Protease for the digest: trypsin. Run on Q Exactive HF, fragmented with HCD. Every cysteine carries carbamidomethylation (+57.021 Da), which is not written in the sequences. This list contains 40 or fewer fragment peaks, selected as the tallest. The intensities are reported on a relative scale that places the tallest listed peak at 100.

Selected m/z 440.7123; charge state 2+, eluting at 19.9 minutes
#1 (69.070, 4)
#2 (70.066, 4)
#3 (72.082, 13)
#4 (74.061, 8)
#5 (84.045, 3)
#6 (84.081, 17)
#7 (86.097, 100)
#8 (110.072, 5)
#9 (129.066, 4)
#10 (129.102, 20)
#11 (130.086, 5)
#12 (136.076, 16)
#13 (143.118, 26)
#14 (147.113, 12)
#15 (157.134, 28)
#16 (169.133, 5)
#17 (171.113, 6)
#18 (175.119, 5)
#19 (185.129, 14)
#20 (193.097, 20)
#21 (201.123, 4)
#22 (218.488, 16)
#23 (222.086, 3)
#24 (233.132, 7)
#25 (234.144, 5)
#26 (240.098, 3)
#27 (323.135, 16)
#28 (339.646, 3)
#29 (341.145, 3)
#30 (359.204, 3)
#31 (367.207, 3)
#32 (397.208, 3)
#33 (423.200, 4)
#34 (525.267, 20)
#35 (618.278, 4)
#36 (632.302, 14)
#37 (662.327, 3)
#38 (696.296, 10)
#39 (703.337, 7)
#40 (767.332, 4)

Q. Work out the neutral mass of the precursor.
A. 879.410 Da, the result of (m/z minus 1.00728) times 2.

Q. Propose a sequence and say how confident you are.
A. IAGTDM[Oxidation]TR [98%]

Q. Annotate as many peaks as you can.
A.
| m/z | ion |
|---|---|
| 74.061 | immonium T |
| 86.097 | immonium L/I |
| 157.134 | a2 |
| 175.119 | y1 |
| 185.129 | b2 |
| 339.646 | y6-H2O 2+ |
| 359.204 | y3-CH4SO |
| 423.200 | y3 |
| 696.296 | y6 |
| 703.337 | y7-CH4SO |
| 767.332 | y7 |

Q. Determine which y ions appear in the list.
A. y1, y3, y6 and y7.

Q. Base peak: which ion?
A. Assignment for m/z 86.097: immonium L/I, i.e. the immonium ion of leucine or isoleucine.